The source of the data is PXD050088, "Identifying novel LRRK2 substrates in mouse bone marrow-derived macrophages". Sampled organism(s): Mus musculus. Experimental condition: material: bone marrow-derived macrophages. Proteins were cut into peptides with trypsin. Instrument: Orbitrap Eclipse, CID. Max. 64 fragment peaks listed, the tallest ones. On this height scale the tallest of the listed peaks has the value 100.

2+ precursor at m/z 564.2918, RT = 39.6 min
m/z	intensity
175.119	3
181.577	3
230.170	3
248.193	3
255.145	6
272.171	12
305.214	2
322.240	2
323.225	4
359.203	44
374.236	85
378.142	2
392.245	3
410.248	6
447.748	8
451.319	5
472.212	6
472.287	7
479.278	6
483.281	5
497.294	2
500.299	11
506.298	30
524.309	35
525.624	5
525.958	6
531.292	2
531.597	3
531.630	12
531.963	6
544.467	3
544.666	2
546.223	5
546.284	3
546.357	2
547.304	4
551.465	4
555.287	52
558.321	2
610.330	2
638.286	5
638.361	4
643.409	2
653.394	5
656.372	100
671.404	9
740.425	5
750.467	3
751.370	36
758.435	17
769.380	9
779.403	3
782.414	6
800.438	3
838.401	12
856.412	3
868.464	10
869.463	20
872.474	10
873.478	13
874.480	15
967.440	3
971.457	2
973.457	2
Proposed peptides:
  [TMTpro]-S[Phospho]PSISPR	about even
  [TMTpro]-S[Phospho]PSLSPR	about even
Mass alone cannot separate the I and L versions.
Ion assignments (top candidate):
175.12: y1
272.17: y2
359.20: y3
472.29: y4
656.37: y6
472.21: b1
769.38: b4
856.41: b5
255.15: y2-NH3
638.36: y6-H2O
558.32: b3-H3PO4
638.29: b3-H2O
671.40: b4-H3PO4
751.37: b4-H2O
758.44: b5-H3PO4
838.40: b5-H2O
555.29: precursor-H2O²⁺
305.21: whole tag